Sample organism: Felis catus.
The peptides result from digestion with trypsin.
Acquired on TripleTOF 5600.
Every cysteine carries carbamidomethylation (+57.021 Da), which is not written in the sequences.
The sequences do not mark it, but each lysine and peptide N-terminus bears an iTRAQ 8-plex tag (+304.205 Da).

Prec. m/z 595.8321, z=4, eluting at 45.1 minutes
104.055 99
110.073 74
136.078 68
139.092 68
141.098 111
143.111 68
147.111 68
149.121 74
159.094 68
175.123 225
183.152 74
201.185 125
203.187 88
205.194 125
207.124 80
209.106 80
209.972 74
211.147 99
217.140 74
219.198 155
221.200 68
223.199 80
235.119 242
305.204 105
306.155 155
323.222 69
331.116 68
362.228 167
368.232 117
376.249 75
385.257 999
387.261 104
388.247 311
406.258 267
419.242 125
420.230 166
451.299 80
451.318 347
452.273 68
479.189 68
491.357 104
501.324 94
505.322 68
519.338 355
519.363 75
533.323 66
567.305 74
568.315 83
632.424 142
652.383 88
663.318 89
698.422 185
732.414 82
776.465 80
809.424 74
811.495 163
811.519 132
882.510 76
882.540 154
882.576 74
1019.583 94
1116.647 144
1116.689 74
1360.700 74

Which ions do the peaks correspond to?
- y3 +PLR, 385.257
- y6 +VVD, 698.422
- y7 +I, 811.495
- y8 +A, 882.540
- y9 +H, 1019.583
- y10 +P, 1116.647
- y12 +DE, 1360.700
- b1 +T, 406.258
- b2 +L, 519.338
- b3 +I, 632.424
- b5 +SG, 776.465
- y3-NH3, 368.232
- b2-H2O, 501.324
- a2, 491.357
- int PHA, 306.155
- int DEPH, 479.189
- imm(M), 104.055
- imm(H), 110.073

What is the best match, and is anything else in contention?
* TLISGMIDEPHAIVVDPLR (prob. 99%)

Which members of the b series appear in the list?
b1, b2, b3 and b5.